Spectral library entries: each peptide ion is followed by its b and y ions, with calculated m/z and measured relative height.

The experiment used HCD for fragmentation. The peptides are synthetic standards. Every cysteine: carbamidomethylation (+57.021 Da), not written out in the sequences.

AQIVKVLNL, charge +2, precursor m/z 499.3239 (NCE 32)
132.102	120	y1
200.103	999	b2
246.145	130	y2
313.187	180	b3
359.229	30	y3
412.255	80	b4
458.297	20	y4
540.350	10	b5
586.392	220	y5
639.419	120	b6
685.461	380	y6
798.545	350	y7
866.546	40	b8

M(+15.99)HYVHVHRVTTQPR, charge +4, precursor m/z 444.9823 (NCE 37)
175.119	200	y1
272.172	270	y2
285.102	100	b2
332.190	100	y8+++
342.650	40	b5++
365.212	40	y9+++
410.899	190	y10+++
429.251	150	y7++
443.921	30	y11+++
448.165	110	b3
497.781	999	y8++
498.276	539	y12+++
501.278	90	y4
543.962	60	y13+++
547.233	60	b4
547.315	719	y9++
602.326	110	y5
615.844	380	y10++
665.379	180	y11++
701.394	170	y6
746.910	120	y12++

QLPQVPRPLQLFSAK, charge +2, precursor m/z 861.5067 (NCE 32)
147.113	119	y1
218.150	85	y2
242.150	119	b2
305.182	169	y3
339.203	51	b3
452.250	68	y4
458.772	17	b8++
515.314	17	b9++
565.334	34	y5
566.330	34	b5
740.935	999	y13++
797.477	68	y14++
1029.620	68	b9
1156.684	254	y10
1157.679	119	b10
1255.752	51	y11
1270.763	34	b11
1417.831	51	b12
1480.863	305	y13

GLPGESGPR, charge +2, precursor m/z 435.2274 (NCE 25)
171.113	30	b2
350.175	999	y7++
416.225	20	y4
545.268	20	y5
602.289	70	y6
699.342	140	y7

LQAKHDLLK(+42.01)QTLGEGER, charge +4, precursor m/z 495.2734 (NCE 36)
175.119	160	y1
242.150	110	b2
313.187	30	b3
347.188	20	b6++
361.183	310	y3
403.730	40	b7++
440.254	30	b11+++
460.272	50	b8++
490.226	90	y4
545.324	170	b9++
547.247	999	y5
609.354	30	b10++
660.331	170	y6
693.368	50	b6
761.379	60	y7
806.452	80	b7
919.536	80	b8
1089.641	30	b9

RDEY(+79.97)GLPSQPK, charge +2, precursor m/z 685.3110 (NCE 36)
147.113	180	y1
244.166	999	y2
272.135	150	b2
372.224	20	y3
401.178	60	b3
459.256	20	y4
556.309	130	y5
644.208	30	b4
701.229	170	b5
814.313	679	b6
911.366	50	b7
998.398	100	b8
1126.456	280	b9

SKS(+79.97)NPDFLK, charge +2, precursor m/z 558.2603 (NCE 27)
147.113	490	y1
216.134	999	b2
260.197	220	y2
383.133	50	b3
407.265	370	y3
428.665	30	b7++
497.176	70	b4
514.744	170	y8++
522.292	40	y4
619.345	599	y5
709.255	200	b6
733.388	390	y6
856.324	110	b7
900.386	659	y7
969.408	120	b8

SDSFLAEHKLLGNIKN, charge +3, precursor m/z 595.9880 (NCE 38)
131.081	210	y2++
133.061	320	y1
203.066	999	b2
261.156	579	y2
290.098	380	b3
374.240	60	y3
437.167	40	b4
488.283	30	y4
518.817	100	y9++
545.304	180	y5
583.338	70	y10++
618.857	160	y11++
658.388	160	y6
675.399	150	y12++
748.933	60	y13++
771.472	140	y7
792.449	70	y14++
899.567	120	y8
1036.626	70	y9
1165.669	50	y10
1236.706	60	y11

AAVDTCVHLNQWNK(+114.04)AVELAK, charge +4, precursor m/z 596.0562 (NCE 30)
143.081	999	b2
147.113	340	y1
218.150	320	y2
242.150	130	b3
331.234	210	y3
357.177	60	b4
436.764	170	y7++
460.277	300	y4
493.785	150	y8++
559.345	350	y5
586.825	220	y9++
630.382	809	y6
642.000	60	y15+++
650.854	40	y10++
675.683	490	y16+++
684.330	70	b17+++
698.327	50	b12++
707.875	110	y11++
714.025	959	y17+++
747.048	669	y18+++
764.418	110	y12++
770.727	70	y19+++
832.947	400	y13++
872.520	320	y7
882.481	220	y14++
962.497	240	y15++
986.563	410	y8
1013.020	290	y16++
1070.534	500	y17++
1172.642	80	y9
1414.744	40	y11

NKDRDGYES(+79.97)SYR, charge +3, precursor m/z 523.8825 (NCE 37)
175.119	999	y1
338.182	210	y2
425.214	410	y3
686.322	130	b6

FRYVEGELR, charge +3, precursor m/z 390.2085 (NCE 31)
144.605	10	y2++
175.119	539	y1
234.124	30	b3++
288.203	759	y2
304.177	539	b2
417.246	130	y3
467.240	579	b3
474.267	999	y4
511.275	60	y8++
566.309	470	b4
603.310	420	y5
695.351	60	b5
752.373	40	b6

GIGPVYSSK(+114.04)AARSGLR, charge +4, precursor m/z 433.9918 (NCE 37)
171.113	90	b2
175.119	250	y1
228.134	20	b3
330.201	20	y6++
345.224	30	y3
365.720	80	y7++
432.257	60	y4
486.789	60	y8++
530.305	180	y9++
573.821	519	y10++
655.352	999	y11++
704.886	400	y12++

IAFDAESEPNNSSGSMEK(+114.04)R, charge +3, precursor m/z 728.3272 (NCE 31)
175.119	130	y1
185.128	380	b2
332.197	40	b3
411.200	30	y6++
417.257	130	y2
447.224	90	b4
454.716	40	y7++
498.232	30	y8++
518.261	30	b5
546.299	100	y3
555.254	30	y9++
612.275	30	y10++
647.304	40	b6
660.802	999	y11++
677.340	110	y4
725.323	40	y12++
764.372	120	y5
768.839	130	y13++
821.393	370	y6
833.360	80	y14++
863.378	60	b8
868.879	140	y15++
908.425	480	y7
926.392	50	y16++
995.457	240	y8
999.927	110	y17++
1035.445	50	y18++
1109.500	140	y9
1223.543	50	y10
1320.596	370	y11
1536.671	30	y13